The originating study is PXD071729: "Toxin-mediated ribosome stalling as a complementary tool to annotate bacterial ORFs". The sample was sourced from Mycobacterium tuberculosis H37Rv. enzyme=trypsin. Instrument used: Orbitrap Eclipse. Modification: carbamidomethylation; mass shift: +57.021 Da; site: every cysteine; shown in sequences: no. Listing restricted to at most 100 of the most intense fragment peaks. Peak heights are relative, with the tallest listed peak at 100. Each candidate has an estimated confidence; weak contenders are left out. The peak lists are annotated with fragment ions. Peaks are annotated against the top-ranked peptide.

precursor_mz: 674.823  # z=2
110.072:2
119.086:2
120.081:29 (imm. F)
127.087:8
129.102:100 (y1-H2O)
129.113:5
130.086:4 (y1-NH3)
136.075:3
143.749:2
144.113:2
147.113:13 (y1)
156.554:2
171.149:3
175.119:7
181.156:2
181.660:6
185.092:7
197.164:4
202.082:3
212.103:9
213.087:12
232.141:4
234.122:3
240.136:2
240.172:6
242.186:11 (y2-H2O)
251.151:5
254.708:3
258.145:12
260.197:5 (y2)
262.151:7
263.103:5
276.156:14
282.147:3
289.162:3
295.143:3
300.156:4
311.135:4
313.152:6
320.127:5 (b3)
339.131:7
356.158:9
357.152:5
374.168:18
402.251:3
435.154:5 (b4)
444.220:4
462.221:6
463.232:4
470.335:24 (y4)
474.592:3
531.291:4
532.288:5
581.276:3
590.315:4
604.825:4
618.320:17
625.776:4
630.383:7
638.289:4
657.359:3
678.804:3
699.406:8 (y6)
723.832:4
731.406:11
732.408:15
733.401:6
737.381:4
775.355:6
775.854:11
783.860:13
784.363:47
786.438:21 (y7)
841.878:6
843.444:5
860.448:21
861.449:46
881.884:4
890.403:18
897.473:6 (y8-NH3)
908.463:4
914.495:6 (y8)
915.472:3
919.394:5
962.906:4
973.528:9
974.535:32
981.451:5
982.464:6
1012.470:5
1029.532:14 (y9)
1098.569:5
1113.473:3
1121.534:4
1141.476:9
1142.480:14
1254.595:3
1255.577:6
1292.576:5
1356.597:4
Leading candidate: DGFDQSNDPLIK
Assignment confidence: 99%
Mods: none | Molecular formula: C58H89N15O22 | Theoretical neutral mass: 1347.6307 Da | Intensity explained: 29% | Cleavages seen: 7 of 11 | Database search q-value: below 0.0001 | Neutral mass: 1347.631 Da | Order not shown by the fragments: D1-F3, N7-D8, P9-L10